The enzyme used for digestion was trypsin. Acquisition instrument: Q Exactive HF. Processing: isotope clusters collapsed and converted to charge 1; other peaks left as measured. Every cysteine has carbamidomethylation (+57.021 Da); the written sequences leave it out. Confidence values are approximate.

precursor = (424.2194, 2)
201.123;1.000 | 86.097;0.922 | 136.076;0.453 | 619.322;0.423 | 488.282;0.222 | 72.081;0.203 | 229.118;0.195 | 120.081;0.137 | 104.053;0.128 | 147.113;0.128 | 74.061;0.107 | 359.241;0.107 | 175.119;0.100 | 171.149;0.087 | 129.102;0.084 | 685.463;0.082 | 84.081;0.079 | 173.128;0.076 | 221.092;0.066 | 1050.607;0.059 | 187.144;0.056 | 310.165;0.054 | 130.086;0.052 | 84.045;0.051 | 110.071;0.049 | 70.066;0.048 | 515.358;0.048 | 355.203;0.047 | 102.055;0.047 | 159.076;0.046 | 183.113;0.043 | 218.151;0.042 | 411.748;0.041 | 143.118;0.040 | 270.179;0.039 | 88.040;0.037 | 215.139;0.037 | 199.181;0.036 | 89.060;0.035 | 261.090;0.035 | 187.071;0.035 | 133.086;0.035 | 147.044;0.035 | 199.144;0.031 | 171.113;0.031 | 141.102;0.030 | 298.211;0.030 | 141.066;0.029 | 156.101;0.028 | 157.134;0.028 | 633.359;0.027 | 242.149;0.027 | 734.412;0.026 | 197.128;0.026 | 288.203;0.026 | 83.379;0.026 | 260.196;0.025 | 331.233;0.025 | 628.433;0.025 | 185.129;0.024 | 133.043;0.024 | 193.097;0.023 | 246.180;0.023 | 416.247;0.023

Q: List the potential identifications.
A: DIMEALR
How sure: strong, 95%
Next best: nothing close

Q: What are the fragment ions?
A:
84.05	E-H2O immonium
86.10	L/I immonium
88.04	a1
102.06	E immonium
104.05	M immonium
157.13	internal AL-CO
175.12	y1
185.13	internal AL
201.12	a2
229.12	b2
261.09	internal ME
288.20	y2
310.17	y5^2
359.24	y3
488.28	y4
619.32	y5